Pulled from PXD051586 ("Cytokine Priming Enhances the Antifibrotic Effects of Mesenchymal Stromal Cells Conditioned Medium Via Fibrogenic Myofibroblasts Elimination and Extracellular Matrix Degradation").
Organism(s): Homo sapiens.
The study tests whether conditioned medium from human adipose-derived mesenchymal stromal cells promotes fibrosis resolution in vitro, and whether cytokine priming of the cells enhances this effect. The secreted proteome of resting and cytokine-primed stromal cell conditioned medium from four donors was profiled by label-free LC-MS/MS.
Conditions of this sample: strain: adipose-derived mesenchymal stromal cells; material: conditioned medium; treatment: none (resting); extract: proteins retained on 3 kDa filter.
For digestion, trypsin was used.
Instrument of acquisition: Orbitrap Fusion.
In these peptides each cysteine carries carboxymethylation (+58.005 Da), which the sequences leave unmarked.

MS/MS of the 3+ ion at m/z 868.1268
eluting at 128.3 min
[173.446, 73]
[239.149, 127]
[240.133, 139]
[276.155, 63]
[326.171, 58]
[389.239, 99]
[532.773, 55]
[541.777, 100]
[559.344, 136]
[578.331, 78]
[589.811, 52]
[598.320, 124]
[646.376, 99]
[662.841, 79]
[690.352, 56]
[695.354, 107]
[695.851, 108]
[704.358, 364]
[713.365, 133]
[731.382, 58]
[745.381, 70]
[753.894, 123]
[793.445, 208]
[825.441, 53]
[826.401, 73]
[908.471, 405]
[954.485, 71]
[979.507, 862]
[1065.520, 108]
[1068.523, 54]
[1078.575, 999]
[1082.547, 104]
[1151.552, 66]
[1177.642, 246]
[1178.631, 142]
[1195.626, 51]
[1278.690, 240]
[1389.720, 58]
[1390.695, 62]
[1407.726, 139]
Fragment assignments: none
Best match: not identified